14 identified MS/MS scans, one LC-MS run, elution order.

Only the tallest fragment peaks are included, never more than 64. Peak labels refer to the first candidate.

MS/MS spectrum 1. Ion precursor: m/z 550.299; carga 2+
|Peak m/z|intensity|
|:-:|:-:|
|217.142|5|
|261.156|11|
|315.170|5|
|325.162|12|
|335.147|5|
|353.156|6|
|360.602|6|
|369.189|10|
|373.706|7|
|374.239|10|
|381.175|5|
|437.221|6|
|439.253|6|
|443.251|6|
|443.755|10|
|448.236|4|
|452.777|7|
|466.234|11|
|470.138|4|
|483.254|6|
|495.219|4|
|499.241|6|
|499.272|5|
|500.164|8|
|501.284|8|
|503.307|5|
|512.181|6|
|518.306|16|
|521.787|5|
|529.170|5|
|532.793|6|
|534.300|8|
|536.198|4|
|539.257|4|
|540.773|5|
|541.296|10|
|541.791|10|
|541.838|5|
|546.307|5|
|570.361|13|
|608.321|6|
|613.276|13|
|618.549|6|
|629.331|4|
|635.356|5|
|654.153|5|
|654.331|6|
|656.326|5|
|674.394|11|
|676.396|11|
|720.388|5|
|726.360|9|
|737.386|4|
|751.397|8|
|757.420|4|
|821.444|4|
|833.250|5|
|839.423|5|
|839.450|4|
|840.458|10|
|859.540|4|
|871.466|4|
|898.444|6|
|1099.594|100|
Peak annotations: 261.156 y2 +NK, 374.239 y3 +L, 521.787 y9++, 353.156 b4, 466.234 b5 +I, 613.276 b6 +M[+15.9949], 726.360 b7 +I, 839.450 b8 +L, 570.361 y5-CH4SO, 335.147 b4-H2O, 448.236 b5-H2O, 821.444 b8-H2O, 325.162 a4, 541.296 precursor-H2O++, 541.791 precursor-NH3++, 1099.594 precursor
Interpretation: GGTHIM[+15.9949]ILNK (near certain)

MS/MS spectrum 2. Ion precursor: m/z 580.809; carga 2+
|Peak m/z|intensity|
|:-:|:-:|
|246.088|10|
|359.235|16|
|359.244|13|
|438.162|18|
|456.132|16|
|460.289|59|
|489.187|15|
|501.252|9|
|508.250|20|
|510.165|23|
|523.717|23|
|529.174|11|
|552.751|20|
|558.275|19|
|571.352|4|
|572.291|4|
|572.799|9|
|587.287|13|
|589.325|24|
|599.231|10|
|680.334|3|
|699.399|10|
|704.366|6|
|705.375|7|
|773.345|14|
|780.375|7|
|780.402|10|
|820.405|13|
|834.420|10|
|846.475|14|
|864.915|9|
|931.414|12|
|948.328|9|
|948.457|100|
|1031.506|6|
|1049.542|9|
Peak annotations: 359.244 y3 +AIR, 460.289 y4 +T, 589.325 y5 +E, 834.420 y7 +MN, 948.457 y8 +N, 572.291 b5, 931.414 y8-NH3
Interpretation: IVNMNETAIR (near certain)

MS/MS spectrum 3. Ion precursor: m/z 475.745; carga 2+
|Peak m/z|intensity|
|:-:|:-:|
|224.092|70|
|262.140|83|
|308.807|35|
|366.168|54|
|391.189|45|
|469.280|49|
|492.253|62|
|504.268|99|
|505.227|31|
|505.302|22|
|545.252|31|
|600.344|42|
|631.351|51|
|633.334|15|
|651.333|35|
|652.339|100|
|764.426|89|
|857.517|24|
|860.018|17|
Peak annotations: 262.140 y2 +DK, 391.189 y3 +E, 504.268 y4 +I, 651.333 y5 +F, 764.426 y6 +L, 633.334 y5-H2O, 505.227 FIED internal
Interpretation: DALFIEDK (near certain)

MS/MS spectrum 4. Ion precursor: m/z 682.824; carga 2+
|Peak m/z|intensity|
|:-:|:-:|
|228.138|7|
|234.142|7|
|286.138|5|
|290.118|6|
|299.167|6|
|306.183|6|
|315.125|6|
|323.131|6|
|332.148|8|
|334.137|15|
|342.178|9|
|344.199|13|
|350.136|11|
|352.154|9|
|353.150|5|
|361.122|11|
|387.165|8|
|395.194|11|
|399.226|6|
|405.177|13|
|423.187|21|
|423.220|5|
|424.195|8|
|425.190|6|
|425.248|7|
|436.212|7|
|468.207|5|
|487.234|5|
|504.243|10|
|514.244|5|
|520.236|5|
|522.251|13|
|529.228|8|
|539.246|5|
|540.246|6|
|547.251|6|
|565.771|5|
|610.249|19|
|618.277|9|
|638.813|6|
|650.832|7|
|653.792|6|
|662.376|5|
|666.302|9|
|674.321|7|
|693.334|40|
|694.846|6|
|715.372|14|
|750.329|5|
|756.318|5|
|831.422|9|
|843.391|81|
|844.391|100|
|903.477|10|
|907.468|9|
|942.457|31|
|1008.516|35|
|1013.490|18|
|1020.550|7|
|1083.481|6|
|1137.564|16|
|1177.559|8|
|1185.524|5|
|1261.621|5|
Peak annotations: 234.142 y2 +SK, 436.212 y4 +SD, 843.391 y7 +PYF, 942.457 y8 +V, 1013.490 y9 +A, 352.154 b3 +TSY, 423.187 b4 +A, 522.251 b5 +V, 332.148 y3-NH3, 334.137 b3-H2O, 405.177 b4-H2O, 504.243 b5-H2O, 395.194 a4, 674.321 precursor-NH3++, 350.136 FSD internal, 610.249 PYFSD internal
Interpretation: TSYAVPYFSDSK (very likely)

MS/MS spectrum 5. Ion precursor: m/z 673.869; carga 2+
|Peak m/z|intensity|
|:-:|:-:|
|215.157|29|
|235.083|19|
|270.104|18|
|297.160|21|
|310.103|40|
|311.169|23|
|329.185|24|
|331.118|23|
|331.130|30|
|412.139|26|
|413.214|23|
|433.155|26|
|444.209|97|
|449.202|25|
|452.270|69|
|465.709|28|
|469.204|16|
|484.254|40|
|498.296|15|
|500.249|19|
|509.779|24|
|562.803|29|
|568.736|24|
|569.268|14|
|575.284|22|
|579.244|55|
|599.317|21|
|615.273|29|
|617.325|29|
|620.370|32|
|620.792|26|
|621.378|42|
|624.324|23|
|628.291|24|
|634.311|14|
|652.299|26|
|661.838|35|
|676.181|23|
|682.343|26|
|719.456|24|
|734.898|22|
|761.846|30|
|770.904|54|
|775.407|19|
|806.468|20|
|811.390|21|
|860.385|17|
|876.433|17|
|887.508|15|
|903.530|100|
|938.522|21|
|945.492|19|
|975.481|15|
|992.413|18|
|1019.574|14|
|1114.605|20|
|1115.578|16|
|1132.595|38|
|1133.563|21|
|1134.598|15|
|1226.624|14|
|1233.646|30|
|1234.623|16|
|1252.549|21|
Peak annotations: 620.370 y5, 719.456 y6 +V, 806.468 y7 +S, 903.530 y8 +P, 452.270 y8++, 509.779 y9++ +D, 1132.595 y10 +N, 1233.646 y11 +T, 617.325 y11++, 329.185 b3 +ITN, 444.209 b4 +D, 628.291 b6 +PS, 1114.605 y10-H2O, 1115.578 y10-NH3, 311.169 b3-H2O
Interpretation: ITNDPSVFVLNK (near certain)

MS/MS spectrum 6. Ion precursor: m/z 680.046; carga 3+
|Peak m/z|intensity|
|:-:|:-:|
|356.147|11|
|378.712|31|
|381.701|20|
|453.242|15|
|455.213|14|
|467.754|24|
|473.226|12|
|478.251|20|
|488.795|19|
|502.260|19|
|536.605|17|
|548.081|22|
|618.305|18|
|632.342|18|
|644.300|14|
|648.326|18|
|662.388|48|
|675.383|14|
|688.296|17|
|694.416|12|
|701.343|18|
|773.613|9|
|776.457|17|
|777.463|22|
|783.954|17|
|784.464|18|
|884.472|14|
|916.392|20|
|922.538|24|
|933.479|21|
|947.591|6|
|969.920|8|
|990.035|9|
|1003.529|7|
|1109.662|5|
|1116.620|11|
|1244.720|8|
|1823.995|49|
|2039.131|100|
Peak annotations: 478.251 y4, 922.538 y8, 1823.995 y16, 473.226 b4, 1003.529 b9, 502.260 b9++, 1116.620 b10 +I, 632.342 b11++ +F, 455.213 b4-H2O, 356.147 EEP internal
Interpretation: TLEEPPKHAIFILATTEK (very likely)

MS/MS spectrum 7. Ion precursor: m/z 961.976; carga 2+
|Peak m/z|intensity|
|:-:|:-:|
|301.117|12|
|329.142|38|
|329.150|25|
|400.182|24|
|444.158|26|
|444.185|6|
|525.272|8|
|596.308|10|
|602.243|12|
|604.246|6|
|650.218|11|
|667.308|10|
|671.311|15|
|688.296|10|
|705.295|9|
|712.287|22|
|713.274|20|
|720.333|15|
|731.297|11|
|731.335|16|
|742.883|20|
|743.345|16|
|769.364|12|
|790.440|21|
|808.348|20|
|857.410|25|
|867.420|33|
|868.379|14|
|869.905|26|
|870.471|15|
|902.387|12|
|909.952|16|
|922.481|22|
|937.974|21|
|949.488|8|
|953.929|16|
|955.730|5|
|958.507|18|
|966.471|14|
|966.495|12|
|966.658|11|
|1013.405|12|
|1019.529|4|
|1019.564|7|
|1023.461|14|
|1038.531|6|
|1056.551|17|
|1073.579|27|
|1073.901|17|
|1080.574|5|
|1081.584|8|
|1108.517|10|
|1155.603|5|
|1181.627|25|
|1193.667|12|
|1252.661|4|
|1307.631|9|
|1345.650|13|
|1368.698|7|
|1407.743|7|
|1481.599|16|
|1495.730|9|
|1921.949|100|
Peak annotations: 790.440 y7, 1181.627 y10 +YDI, 1252.661 y11 +A, 1495.730 y13 +EN, 869.905 y15++ +DQ, 671.311 b6
Interpretation: LADQENAYDIQDSISIK (very likely)

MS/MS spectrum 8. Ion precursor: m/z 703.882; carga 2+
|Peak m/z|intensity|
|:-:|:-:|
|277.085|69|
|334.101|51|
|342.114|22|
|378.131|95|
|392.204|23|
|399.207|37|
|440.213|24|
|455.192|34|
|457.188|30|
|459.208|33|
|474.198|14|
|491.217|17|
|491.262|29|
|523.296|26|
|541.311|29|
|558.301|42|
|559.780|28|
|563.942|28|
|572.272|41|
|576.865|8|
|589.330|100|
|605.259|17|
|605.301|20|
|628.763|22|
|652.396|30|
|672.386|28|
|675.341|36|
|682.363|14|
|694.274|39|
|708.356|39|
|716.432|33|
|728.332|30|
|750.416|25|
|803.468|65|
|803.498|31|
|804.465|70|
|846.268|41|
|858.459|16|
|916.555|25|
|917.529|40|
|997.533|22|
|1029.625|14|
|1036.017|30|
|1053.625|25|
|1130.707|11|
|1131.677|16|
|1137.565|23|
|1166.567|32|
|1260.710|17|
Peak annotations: 589.330 y5, 803.468 y7 +TI, 916.555 y8 +L, 1029.625 y9 +I, 277.085 b2 +M[+15.9949]E, 378.131 b3 +T, 491.217 b4 +I
Interpretation: M[+15.9949]ETILTIQNLSK (very likely)

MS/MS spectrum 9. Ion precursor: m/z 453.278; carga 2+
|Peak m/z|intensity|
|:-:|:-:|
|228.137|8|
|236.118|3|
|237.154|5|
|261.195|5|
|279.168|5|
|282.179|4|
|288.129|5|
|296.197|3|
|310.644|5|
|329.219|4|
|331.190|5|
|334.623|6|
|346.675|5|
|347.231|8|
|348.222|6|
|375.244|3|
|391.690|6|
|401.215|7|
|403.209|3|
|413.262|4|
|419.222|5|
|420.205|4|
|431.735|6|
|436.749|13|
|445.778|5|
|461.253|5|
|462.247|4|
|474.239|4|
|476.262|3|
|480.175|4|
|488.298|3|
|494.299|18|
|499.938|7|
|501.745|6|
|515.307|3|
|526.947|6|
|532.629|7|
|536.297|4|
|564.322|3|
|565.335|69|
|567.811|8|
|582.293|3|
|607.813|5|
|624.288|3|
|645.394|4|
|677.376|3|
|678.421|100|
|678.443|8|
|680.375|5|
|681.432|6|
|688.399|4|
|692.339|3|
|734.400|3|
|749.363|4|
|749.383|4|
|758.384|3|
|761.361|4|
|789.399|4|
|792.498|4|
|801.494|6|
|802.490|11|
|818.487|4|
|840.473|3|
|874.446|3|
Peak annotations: 347.231 y3 +SLK, 494.299 y4 +F, 565.335 y5 +A, 678.421 y6 +I, 228.137 b2 +NI, 329.219 y3-H2O
Interpretation: NIIAFSLK (near certain)

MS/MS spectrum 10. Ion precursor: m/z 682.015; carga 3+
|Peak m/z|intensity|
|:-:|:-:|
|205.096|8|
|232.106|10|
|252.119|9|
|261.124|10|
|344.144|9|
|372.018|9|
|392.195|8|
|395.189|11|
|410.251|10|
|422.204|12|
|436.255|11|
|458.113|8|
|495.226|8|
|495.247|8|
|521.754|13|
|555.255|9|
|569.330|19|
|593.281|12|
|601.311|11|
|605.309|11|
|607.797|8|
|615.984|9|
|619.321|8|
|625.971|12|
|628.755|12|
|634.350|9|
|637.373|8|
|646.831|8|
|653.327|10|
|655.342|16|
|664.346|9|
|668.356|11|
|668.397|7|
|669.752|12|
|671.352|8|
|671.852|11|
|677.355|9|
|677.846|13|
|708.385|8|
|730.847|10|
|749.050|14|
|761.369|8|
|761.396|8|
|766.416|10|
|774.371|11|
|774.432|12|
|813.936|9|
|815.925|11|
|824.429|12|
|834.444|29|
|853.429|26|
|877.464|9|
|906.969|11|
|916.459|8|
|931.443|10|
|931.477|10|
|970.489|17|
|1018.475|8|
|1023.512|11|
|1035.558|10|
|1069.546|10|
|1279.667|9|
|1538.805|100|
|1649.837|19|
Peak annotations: 392.195 y3 +MNK, 619.321 y5 +LN, 970.489 y8 +VDH, 1069.546 y9 +V, 1538.805 b14, 1649.837 y15-NH3, 906.969 y16-NH3++, 761.396 b14-NH3++, 569.330 PTASIV internal
Interpretation: DVYQPTASIVVDHLNMNK (very likely)

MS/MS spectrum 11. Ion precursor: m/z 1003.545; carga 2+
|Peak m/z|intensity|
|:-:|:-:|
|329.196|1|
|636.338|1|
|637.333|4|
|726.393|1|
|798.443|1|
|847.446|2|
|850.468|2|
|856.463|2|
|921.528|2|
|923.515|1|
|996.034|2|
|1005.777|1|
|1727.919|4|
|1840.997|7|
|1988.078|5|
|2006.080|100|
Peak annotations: 636.338 y5, 850.468 y7 +TI, 847.446 y15++, 1727.919 b16, 1840.997 b17 +L, 923.515 b9-H2O, 798.443 b15-NH3++, 2006.080 precursor
Interpretation: KLALSGEELNTTINKDLF (very likely)

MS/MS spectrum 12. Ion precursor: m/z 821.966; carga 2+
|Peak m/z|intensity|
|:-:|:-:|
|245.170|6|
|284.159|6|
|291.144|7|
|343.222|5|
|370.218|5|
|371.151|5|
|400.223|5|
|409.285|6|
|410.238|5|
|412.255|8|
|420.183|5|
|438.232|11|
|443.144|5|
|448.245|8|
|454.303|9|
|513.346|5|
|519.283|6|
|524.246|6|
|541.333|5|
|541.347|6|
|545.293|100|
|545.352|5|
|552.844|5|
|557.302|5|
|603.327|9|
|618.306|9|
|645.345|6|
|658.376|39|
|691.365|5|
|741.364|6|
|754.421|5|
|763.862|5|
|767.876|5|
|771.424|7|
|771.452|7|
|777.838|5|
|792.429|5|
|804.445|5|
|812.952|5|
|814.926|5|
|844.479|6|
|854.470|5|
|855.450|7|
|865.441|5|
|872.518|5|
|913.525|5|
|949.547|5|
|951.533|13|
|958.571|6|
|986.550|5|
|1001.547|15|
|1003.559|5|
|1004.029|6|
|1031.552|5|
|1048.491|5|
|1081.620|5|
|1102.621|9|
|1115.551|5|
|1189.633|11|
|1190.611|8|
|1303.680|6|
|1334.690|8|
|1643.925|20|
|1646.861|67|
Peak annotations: 448.245 y4, 545.293 y5 +P, 658.376 y6 +I, 771.452 y7 +I, 872.518 y8 +T, 1001.547 y9 +E, 1102.621 y10 +T, 1189.633 y11 +S, 1303.680 y12 +N, 454.303 b4, 541.333 b5 +S, 771.424 b7 +TE, 754.421 y7-NH3, 854.470 b8-H2O, 855.450 b8-NH3, 1081.620 b10-NH3, 812.952 precursor-H2O++
Interpretation: LLLNSTETIIPDVSK (near certain)

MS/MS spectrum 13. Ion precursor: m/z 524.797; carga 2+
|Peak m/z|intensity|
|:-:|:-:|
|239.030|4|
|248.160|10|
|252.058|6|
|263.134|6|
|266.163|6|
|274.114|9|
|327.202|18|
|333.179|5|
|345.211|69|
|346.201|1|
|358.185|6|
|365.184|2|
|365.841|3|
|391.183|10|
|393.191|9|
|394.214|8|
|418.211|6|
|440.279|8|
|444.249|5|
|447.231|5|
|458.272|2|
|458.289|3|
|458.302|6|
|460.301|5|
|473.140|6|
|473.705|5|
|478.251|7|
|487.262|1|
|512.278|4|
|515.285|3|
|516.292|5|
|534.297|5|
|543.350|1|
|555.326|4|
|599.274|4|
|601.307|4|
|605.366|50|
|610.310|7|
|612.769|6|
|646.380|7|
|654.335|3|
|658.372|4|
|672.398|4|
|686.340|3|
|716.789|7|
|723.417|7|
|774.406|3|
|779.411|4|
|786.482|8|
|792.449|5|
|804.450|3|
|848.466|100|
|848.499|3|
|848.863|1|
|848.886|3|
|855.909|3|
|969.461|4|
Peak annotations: 248.160 y2 +TK, 345.211 y3 +P, 458.302 y4 +L, 605.366 y5 +F, 848.466 y7 +GW, 327.202 y3-H2O
Interpretation: SIGWFLPTK (near certain)

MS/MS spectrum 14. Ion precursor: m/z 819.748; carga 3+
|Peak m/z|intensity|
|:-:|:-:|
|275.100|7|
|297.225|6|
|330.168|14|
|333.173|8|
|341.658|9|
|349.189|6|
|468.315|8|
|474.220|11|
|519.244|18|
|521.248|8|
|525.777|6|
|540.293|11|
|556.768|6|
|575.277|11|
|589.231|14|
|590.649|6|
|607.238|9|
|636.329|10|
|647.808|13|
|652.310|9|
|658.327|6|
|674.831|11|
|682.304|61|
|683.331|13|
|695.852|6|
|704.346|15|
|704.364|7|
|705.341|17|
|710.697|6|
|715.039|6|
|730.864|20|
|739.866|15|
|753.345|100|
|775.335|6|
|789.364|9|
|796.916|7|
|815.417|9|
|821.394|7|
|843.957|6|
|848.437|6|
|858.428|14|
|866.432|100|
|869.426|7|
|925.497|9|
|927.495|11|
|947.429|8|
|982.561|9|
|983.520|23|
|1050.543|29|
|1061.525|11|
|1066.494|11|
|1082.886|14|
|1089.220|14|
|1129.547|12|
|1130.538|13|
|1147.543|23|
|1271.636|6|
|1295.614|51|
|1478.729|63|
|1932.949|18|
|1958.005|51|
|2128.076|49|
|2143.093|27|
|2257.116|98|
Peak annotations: 333.173 y3 +GEK, 519.244 y5 +AD, 682.304 y6 +Y, 341.658 y6++, 753.345 y7 +A, 866.432 y8 +L, 1050.543 y10 +AL, 525.777 y10++, 925.497 y17++, 2128.076 y19 +YD, 2257.116 y20 +E, 330.168 b3 +SIE, 1147.543 b10, 647.808 b11++ +F, 704.346 b12++ +I, 1478.729 b13 +A, 739.866 b13++, 1129.547 b10-H2O, 730.864 b13-H2O++, 843.957 b15-H2O++, 540.293 PNRTA internal
Interpretation: SIEYDPNRTAFIALLAYADGEK (near certain)

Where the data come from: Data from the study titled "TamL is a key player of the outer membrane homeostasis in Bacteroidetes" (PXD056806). Sample source (organism): Flavobacterium johnsoniae. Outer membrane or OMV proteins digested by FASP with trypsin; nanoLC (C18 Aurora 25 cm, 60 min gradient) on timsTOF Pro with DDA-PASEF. Sample conditions: medium: CYE medium. For digestion, trypsin was used. Instrument used: timsTOF Pro.